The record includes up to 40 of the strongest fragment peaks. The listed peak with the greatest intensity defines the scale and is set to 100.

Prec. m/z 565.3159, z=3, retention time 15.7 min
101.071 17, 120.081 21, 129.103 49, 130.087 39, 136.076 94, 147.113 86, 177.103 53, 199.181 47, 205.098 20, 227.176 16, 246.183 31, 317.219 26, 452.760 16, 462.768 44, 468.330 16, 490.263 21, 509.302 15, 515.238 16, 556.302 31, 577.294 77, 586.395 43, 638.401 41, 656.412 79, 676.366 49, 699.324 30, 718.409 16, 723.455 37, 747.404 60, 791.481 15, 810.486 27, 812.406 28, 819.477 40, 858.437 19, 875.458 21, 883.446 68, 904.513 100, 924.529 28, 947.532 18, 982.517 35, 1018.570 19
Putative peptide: RVIVSTYQAVSGTGQK - almost certain
Modified residues: none; Elemental formula: C73H124N22O24; Monoisotopic mass: 1692.9159 Da; Matched intensity: 50%; Backbone bonds with an ion: 8 of 15; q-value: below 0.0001; Protein: Aspartate-semialdehyde dehydrogenase (asd, Q726Q8); Residues: 151-166; Species: Nitratidesulfovibrio vulgaris; Measured neutral mass: 1692.926 Da; Residues the ladder does not order: R1-V4, S5-T6, G12-Q15
Assigned peaks:
147.113: y1
490.263: y5
577.294: y6
676.366: y7
747.404: y8
875.458: y9
468.330: b4
656.412: b6
819.477: b7
947.532: b8
1018.570: b9
129.103: y1-H2O
130.087: y1-NH3
858.437: y9-NH3
638.401: b6-H2O
791.481: a7
101.071: Imm-Q
136.076: Imm-Y
Likely co-fragmented peptide: GFNSHGVIAVK [z=2] - b2 205.098, y2 246.183, y3 317.219, y6 586.395, b7 699.324, y7 723.455, y8 810.486, b8 812.406, b9 883.446, y9 924.529, b10 982.517

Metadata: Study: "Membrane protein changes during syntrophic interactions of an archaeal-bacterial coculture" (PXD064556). Species in the dataset: Nitratidesulfovibrio vulgaris str. Hildenborough and Methanococcus maripaludis S2. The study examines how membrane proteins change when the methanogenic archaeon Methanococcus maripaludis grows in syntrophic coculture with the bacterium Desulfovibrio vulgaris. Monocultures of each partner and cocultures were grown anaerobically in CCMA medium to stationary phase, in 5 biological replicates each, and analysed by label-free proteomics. The sample: material: whole cells; medium: CCMA medium, anaerobic, 37 °C; time: stationary phase. Protein digestion was performed with trypsin. The instrument was Orbitrap Exploris 480, and the fragmentation method was HCD.